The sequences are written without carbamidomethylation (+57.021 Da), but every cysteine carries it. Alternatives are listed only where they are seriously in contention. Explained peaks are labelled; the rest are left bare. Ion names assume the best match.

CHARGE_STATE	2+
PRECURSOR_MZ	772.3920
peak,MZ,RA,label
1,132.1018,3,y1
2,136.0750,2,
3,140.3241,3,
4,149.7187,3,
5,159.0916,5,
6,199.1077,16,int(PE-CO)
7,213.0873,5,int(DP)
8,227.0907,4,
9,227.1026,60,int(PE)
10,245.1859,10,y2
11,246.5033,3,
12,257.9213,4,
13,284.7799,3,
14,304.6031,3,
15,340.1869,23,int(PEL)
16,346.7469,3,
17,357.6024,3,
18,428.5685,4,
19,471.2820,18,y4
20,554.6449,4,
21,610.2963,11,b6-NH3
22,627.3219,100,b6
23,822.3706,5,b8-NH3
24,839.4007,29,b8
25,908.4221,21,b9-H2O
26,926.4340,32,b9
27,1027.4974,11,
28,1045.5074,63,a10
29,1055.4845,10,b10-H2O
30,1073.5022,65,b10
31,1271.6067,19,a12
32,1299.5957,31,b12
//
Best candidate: RIGNADPDSFPELL, probability 90%
Elemental formula: C68H106N18O23 | Precursor error: +1.1 ppm | Matched intensity: 90% | Bond coverage: 6 of 13 | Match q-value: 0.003 | Species: Caenorhabditis elegans | Order taken from the database: R1-D6, P7-D8, P11-E12

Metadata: The sample comes from Caenorhabditis elegans. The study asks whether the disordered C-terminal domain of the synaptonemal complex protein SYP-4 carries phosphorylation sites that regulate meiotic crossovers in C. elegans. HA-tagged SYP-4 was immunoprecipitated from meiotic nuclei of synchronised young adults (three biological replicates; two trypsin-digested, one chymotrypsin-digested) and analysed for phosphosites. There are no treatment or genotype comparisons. Experimental condition: strain: syp-4::ha(ie29); gfp::cosa-1(meIs8); genotype: HA-tagged SYP-4, GFP-tagged COSA-1; material: meiotic nuclei from germline; time: young adult (48 hours after L1); medium: peptone-enriched nematode growth medium with E. coli OP50; treatment: bait: anti-HA antibody (SYP-4::HA); extract: anti-HA immunoprecipitation, in-gel digestion. Peptides were produced with chymotrypsin as the protease.